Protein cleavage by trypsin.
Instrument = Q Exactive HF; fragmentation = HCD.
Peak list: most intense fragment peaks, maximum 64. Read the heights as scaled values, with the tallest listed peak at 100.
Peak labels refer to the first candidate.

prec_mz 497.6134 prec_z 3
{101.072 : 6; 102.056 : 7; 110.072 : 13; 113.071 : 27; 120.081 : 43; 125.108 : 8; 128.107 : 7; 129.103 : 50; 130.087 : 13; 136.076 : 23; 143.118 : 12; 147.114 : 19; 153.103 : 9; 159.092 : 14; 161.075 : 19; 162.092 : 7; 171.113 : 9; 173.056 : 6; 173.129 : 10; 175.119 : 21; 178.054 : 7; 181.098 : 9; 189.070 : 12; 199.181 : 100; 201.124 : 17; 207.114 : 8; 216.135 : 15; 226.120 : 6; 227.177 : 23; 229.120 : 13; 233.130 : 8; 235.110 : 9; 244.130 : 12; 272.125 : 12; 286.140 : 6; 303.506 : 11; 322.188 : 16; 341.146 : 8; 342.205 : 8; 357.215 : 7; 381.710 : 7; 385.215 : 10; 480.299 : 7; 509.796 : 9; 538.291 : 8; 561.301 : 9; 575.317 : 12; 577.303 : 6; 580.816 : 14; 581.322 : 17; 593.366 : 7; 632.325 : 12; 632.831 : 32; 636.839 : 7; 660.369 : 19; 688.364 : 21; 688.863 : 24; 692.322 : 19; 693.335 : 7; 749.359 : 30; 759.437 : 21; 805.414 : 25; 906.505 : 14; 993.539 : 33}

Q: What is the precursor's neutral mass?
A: Computed: 1489.818 Da. Method: (m/z − 1.00728) × 3.

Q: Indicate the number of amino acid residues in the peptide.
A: Number of residues: 14.

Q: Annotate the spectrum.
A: 120.081: F immonium, 129.103: y(1)-H2O, 130.087: y(1)-NH3, 147.114: y(1), 199.181: a(2), 227.177: b(2), 244.130: y(2)-H2O, 272.125: internal DGV, 286.140: internal LDG, 342.205: b(3), 538.291: y(10)-NH3^2+, 561.301: y(5), 575.317: y(11)^2+, 632.831: y(12)^2+, 660.369: y(6), 759.437: y(7), 906.505: y(8), 993.539: y(9)

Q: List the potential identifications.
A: LLDGVSFVVNKGDK, 0.99

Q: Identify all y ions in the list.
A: y1, y5, y6, y7, y8, y9, y11 and y12.

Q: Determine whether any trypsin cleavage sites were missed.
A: Count: 1. Location: after K11.

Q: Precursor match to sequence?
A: Since the calculated m/z is 497.6120, the error works out to +2.9 ppm.